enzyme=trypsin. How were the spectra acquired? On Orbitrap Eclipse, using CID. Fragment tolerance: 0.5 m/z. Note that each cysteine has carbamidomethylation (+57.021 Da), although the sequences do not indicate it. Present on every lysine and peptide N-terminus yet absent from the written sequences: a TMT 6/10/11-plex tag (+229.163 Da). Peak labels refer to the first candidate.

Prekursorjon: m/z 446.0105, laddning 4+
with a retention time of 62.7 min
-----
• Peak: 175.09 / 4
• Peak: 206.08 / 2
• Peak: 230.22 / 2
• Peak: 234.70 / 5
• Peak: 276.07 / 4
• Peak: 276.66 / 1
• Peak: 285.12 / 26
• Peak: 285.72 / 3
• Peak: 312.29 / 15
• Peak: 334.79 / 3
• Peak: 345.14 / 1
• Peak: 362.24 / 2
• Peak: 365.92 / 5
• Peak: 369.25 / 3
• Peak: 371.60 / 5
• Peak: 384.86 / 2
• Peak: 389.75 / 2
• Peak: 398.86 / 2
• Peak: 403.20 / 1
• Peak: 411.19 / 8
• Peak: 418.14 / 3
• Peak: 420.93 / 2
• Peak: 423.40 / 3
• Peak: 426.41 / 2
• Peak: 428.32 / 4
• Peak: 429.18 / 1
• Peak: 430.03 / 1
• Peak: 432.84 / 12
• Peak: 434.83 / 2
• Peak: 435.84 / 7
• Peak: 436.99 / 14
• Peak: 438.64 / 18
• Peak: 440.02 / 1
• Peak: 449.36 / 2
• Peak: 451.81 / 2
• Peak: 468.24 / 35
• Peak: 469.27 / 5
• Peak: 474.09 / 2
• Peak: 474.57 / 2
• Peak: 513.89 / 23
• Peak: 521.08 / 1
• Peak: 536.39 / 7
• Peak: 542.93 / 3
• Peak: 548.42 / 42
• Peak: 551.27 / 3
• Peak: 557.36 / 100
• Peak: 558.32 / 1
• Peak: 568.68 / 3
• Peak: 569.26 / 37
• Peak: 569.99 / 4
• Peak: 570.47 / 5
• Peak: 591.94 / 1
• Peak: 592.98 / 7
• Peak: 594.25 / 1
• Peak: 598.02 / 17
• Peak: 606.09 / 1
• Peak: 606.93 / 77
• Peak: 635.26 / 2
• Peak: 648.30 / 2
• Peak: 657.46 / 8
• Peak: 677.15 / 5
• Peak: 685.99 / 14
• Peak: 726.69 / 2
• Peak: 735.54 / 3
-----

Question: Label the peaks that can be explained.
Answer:
mz,ion
175.09,y1
285.12,y5++
312.29,y2
411.19,y3
468.24,y4
469.27,y4 iso1
513.89,b7++
548.42,b8-H2O++ or y10-NH3++
551.27,y5-H2O
569.26,y5
598.02,b9-H2O++
606.93,b9++
657.46,b10++
685.99,b11++
735.54,b12++

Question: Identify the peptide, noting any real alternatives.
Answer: {"IRGIVEESVTGVHR": "99%"}

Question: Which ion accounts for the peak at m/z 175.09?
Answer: Peak at m/z 175.09, assigned y1: the last residue (R), charge 1+.

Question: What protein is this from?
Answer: S-adenosylhomocysteine hydrolase-like protein 1 (Ahcyl1, Q80SW1), residues 248 to 261.

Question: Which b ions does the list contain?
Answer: b7, b9, b10, b11 and b12.

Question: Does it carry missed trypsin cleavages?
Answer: 1, namely after R2.